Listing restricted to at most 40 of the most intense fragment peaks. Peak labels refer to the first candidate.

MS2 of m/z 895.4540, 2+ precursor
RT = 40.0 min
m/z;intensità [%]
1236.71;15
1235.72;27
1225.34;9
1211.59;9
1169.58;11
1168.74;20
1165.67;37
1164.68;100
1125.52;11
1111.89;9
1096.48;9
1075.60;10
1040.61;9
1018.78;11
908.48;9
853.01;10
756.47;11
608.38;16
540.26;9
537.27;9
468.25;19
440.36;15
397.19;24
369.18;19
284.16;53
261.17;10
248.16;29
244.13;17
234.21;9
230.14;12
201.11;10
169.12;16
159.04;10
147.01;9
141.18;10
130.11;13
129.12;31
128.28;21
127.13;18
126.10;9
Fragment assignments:
m/z 129.12: y1-H2O
m/z 141.18: b2-H2O
m/z 159.04: b2
m/z 244.13: y2
m/z 537.27: b6-H2O
m/z 608.38: b7-H2O or y5-NH3
m/z 1164.68: y10
m/z 1235.72: y11
m/z 1236.71: y11 13C
Best hit: GTPADLAPVDVEFSFPK
Posterior probability: 0.90
Mods: none | Calculated monoisotopic mass: 1788.8934 Da | From protein: Periaxin (Prx, O55103) | Species: Mus musculus | Termini: one end was not made by the enzyme

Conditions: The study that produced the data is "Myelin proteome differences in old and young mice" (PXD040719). Sample species: Mus musculus. The sample: strain: C57BL/6J; material: sciatic nerve myelin fraction (pooled nerves); extract: myelin isolated by sucrose gradient ultracentrifugation. The digestion used trypsin. MS2 spectra: HCD, acquired on Orbitrap Fusion Lumos. Fragment tolerance: 0.5 m/z.